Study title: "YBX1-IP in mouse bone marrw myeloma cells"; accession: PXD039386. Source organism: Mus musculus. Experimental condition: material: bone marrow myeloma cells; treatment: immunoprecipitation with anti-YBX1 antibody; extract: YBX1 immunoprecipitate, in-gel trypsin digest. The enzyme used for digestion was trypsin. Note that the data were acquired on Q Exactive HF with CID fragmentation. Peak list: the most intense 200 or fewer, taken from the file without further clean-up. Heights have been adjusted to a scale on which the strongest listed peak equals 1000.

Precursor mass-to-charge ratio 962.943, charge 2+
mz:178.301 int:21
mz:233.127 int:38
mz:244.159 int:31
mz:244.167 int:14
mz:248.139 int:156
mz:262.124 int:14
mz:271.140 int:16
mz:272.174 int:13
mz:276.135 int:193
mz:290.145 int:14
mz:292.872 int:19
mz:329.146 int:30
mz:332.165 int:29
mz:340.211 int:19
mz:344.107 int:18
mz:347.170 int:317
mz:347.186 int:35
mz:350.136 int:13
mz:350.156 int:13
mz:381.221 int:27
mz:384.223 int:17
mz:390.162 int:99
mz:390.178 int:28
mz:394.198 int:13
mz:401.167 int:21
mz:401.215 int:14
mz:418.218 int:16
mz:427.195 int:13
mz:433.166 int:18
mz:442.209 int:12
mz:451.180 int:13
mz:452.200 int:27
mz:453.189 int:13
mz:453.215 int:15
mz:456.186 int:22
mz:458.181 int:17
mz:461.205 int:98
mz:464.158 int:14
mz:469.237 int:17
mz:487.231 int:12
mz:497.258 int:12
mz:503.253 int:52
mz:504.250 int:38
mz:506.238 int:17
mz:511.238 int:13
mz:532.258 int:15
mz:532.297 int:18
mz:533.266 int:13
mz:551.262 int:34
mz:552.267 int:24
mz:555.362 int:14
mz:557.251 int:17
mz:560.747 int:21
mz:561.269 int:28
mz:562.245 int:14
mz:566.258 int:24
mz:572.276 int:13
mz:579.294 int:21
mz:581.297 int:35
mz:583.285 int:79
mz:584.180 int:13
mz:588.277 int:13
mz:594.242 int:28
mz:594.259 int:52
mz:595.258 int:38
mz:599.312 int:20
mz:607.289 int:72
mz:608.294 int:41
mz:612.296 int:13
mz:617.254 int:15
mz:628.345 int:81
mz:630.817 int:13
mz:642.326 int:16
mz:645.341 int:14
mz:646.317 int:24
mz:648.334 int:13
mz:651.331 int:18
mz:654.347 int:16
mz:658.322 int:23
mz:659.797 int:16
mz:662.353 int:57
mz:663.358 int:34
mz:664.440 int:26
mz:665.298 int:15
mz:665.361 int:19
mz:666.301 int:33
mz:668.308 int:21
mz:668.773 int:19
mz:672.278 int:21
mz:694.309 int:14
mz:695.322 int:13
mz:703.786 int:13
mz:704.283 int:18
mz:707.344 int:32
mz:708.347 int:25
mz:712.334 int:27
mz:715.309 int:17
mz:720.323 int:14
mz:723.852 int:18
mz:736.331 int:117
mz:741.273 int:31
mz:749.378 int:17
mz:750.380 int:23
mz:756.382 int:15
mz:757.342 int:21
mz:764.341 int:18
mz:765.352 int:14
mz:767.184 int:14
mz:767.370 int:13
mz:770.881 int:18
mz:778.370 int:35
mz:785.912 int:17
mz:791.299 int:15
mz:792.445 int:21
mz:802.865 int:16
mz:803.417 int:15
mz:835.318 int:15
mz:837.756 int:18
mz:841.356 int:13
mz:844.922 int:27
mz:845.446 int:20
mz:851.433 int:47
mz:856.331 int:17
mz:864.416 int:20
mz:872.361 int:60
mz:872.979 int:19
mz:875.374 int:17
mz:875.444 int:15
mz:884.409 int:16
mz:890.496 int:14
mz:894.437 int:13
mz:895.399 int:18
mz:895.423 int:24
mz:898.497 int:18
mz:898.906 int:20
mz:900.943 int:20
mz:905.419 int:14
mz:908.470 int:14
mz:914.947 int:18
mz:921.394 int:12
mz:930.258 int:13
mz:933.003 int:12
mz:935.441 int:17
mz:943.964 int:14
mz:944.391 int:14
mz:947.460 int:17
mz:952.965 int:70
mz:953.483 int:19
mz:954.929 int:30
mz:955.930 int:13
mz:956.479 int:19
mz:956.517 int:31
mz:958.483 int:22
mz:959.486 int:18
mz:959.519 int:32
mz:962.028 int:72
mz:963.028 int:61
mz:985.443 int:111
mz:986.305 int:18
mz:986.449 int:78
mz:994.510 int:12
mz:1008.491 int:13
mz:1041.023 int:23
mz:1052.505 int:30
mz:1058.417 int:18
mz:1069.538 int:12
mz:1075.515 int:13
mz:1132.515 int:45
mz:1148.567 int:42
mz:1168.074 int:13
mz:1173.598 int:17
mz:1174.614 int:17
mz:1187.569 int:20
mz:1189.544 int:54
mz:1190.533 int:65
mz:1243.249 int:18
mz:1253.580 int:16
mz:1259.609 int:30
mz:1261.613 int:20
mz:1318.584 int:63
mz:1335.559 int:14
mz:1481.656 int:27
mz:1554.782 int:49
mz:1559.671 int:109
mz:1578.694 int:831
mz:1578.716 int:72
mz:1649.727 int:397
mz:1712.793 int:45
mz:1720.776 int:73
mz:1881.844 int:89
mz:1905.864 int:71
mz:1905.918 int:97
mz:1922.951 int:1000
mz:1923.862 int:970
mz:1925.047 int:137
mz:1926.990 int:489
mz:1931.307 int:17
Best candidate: (cam)-FAAPYEGFIC(cam)ESDHPK
Certainty: fairly confident, 90%
PTMs: carbamidomethylation on the N-terminus and carbamidomethylation on C10
Formula: C87H121N21O27S
Monoisotopic mass: 1923.8461 Da
Intensity explained: 33%
Bonds covered: 13 of 15
Protein: Cadherin-11 (Cdh11, P55288)
Residues: 488-503
Organism: Mus musculus
Order not shown by the fragments: S12-D13, P15-K16
Fragment ions: 244.167 = y2 | 248.139 = a2 | 276.135 = b2 | 332.165 = internal APY | 347.170 = b3 | 350.136 = internal YEG | 381.221 = y3 | 461.205 = internal APYE | 566.258 = y5-17 | 579.294 = a5 | 583.285 = y5 | 594.259 = internal PYEGF | 595.258 = internal PYEGF 13C | 607.289 = b5 | 608.294 = b5 13C | 659.797 = y11^2 | 694.309 = y6-18 | 707.344 = internal PYEGFI | 708.347 = internal PYEGFI 13C | 712.334 = y6 | 736.331 = b6 | 841.356 = b14^2 | 872.361 = y7 | 985.443 = y8 | 986.449 = y8 13C | 1132.515 = y9 | 1189.544 = y10 | 1318.584 = y11 | 1481.656 = y12 | 1578.694 = y13 | 1649.727 = y14 | 1720.776 = y15